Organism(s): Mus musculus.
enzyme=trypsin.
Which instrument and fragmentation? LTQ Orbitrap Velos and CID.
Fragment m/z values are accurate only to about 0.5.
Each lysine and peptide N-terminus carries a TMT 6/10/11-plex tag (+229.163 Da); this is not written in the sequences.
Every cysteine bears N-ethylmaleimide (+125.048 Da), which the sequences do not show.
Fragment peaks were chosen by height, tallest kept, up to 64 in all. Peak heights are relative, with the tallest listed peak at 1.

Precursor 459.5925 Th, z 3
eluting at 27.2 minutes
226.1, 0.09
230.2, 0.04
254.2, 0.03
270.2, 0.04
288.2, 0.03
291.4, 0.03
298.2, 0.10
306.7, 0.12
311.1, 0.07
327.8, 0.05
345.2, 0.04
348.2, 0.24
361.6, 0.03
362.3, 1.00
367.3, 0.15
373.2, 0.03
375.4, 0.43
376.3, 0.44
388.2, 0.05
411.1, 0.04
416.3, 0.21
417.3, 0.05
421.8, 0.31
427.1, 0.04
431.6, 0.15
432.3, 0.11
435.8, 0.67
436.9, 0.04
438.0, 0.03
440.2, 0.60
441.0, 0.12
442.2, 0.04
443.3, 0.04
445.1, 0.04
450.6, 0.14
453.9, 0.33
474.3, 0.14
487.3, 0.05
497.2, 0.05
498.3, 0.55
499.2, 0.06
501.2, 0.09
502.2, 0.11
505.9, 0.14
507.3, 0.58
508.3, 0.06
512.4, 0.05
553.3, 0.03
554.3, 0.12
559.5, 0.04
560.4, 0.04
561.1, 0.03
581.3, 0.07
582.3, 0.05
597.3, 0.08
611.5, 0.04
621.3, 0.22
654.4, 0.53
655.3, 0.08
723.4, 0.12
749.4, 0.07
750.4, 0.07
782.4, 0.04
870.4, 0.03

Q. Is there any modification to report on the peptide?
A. No, nothing to report.

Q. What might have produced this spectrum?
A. HMPQFMK 99%

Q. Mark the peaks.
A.
362.3: b4 2+
435.8: b5 2+
440.2: y5 2+
507.3: y2
498.3: b2
654.4: y3
376.3: y1
453.9: precursor-H2O 3+
367.3: b1
505.9: y6 2+
723.4: b4
298.2: b3 2+
501.2: b6 2+
655.3: y3 isotope
508.3: y2 isotope
499.2: b2 isotope
782.4: y4
254.2: y2 2+
870.4: b5

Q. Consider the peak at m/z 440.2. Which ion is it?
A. Ion y5 2+ is the peak at m/z 440.2: the last 5 residues (PQFMK), charge 2+.

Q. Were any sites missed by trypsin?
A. The peptide contains none.

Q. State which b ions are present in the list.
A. b1, b2, b3, b4, b5 and b6.

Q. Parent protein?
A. Oligoribonuclease, mitochondrial (Rexo2, Q9D8S4), residues 154 to 160.